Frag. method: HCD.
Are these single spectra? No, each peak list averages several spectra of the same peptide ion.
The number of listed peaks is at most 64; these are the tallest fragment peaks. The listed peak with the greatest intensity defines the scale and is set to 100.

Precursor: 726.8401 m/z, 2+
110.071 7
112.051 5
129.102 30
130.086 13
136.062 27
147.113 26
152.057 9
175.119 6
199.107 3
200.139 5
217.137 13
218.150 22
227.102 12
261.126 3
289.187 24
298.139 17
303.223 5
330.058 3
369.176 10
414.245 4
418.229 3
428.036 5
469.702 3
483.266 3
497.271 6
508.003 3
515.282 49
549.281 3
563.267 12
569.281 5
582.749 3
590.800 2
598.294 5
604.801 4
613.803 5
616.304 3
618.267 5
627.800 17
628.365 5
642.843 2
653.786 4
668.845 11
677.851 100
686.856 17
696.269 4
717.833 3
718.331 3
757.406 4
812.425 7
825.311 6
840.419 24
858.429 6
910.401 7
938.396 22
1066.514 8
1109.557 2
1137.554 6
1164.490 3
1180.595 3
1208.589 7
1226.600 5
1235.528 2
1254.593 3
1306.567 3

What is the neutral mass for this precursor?
1451.666 Da = 2 × (m/z − 1.00728).

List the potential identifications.
KERS(+79.97)DEIPEAAK
Match probability: 99%

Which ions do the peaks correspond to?
| m/z | ion |
|---|---|
| 677.851 | precursor-H3PO4(2+) |
| 515.282 | y5 |
| 129.102 | y1-H2O |
| 147.113 | y1 |
| 840.419 | b7-H3PO4 |
| 289.187 | y3 |
| 938.396 | b7 |
| 218.150 | y2 |
| 298.139 | int PEA |
| 130.086 | y1-NH3 |
| 227.102 | int PE |
| 369.176 | int PEAA |
| 1066.514 | b9-H3PO4 |
| 1208.589 | b11-H3PO4 |
| 910.401 | a7 |
| 497.271 | y5-H2O |
| 825.311 | b6 |
| 1137.554 | b10-H3PO4 |
| 569.281 | b10-H3PO4(2+) |
| 200.139 | y2-H2O |
| 628.365 | y6 |
| 1226.600 | y11-H3PO4 |
| 613.803 | y11-H3PO4(2+) |
| 618.267 | b10(2+) |
| 653.786 | b11(2+) |
| 604.801 | b11-H3PO4(2+) |
| 414.245 | b3 |
| 757.406 | y7 |
| 696.269 | b5 |
| 199.107 | int PE-CO |
| 1164.490 | b9 |
| 718.331 | precursor-NH3(2+) |
| 717.833 | precursor-H2O(2+) |
| 483.266 | b4-H3PO4 |
| 582.749 | b9(2+) |
| 549.281 | y10-H3PO4(2+) |
| 418.229 | y4 |
| 1306.567 | b11 |
| 469.702 | b7(2+) |
| 1235.528 | b10 |

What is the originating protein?
Met repressor (metJ, P0A8U6), residues 79 to 90.

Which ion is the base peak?
The ion precursor-H3PO4(2+) accounts for m/z 677.851: the whole peptide after loss of phosphoric acid.

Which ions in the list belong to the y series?
y1, y2, y3, y4, y5, y6 and y7.

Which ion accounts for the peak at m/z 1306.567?
The annotation at m/z 1306.567 is b11, which stands for the first 11 residues (KERSDEIPEAA), charge 1+.